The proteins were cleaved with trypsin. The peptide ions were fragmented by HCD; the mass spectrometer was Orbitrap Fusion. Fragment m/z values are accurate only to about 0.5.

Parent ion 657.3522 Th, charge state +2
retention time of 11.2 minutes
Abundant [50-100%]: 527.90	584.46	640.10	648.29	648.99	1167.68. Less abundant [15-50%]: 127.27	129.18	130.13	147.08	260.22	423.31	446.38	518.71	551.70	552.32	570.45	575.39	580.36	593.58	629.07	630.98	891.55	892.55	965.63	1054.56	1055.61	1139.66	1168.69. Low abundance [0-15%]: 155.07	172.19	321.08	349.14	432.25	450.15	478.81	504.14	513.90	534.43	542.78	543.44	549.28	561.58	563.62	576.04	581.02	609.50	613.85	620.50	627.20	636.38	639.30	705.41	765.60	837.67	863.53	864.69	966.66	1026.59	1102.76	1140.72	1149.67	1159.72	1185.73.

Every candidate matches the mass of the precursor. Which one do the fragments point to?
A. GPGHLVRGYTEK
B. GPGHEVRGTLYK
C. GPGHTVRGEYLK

The answer is C. Ion types: b and y; matched: 12 for A, 15 for B and 24 for C.

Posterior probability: 99%
Peaks accounted for: a2 at 127.27, y1-H2O at 129.18, y1-NH3 at 130.13, y1 at 147.08, b2 at 155.07, y2 at 260.22, b4 at 349.14, y3 at 423.31, b5-H2O at 432.25, b9++ at 446.38, b5 at 450.15, b10++ at 527.90, y4-H2O at 534.43, b6 at 549.28, y4 at 552.32, y10++ at 580.36, b11++ at 584.46, y5 at 609.50, y11++ at 629.07, prec-H2O++ at 648.29, b7 at 705.41, y6 at 765.60, a9 at 863.53, b9 at 891.55, b9 13C at 892.55, y8 at 965.63, y8 13C at 966.66, a10 at 1026.59, b10 at 1054.56, b10 13C at 1055.61, y9 at 1102.76, a11 at 1139.66, b11-H2O at 1149.67, y10 at 1159.72, b11 at 1167.68, b11 13C at 1168.69